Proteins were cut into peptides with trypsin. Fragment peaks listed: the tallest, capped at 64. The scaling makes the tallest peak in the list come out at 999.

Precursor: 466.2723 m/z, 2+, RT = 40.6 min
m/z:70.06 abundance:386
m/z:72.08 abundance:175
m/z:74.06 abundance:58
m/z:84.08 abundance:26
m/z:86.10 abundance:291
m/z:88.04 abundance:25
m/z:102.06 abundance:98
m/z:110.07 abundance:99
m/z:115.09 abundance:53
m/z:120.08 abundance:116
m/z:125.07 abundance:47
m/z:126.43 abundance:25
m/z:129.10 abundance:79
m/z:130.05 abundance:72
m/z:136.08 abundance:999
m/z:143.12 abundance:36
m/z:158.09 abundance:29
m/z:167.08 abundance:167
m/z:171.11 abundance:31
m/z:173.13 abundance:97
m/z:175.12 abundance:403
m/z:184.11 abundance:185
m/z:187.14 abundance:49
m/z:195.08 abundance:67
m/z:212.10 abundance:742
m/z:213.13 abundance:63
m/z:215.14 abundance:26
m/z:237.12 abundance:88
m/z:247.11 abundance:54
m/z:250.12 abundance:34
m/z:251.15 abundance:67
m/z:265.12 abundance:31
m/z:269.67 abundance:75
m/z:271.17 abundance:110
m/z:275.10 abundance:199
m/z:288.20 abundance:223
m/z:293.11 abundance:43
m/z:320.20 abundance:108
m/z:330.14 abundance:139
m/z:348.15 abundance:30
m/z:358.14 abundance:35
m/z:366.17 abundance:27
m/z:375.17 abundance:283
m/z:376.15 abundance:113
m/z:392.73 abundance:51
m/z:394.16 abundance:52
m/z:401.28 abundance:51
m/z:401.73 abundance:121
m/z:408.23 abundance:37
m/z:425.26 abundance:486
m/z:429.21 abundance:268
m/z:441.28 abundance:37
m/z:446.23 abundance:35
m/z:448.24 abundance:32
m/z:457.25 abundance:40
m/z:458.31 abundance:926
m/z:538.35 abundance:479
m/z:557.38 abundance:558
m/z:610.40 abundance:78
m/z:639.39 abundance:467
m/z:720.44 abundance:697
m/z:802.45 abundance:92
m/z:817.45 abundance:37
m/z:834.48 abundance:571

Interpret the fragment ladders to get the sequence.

For precursor m/z 466.2723 and charge 2+: neutral mass 930.530 Da.

y fragments, read from the C-terminus, starting with one water and one proton (19.018):
y1 175.12: +156.10 = R
y2 288.20: +113.08 = L/I
y3 401.28: +113.08 = L/I
y4 458.31: +57.03 = G
y5 557.38: +99.07 = V
y6 720.44: +163.06 = Y
y7 834.48: +114.04 = N
End of the y ladder to MH+: 97.06 = P

b series from the N-terminal end, starting value H+ (1.007):
b2 212.10: +211.09 = a mass that would fit N + P
b3 375.17: +163.07 = Y

The peptide in the match is PNYVGILR, at 930.529 Da by calculation. The mass differences alone cannot distinguish L from I.

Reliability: confident, 99%
Labelled peaks: 136.08 is immonium Y, 458.31 is y4, 212.10 is b2, 720.44 is y6, 834.48 is y7, 557.38 is y5, 175.12 is y1, 86.10 is immonium L/I, 375.17 is b3, 288.20 is y2, 184.11 is a2, 72.08 is immonium V, 271.17 is y2-NH3, 195.08 is b2-NH3, 401.28 is y3, 817.45 is y7-NH3, 441.28 is y4-NH3, 143.12 is internal GI-CO, 358.14 is b3-NH3, 171.11 is internal GI, 158.09 is y1-NH3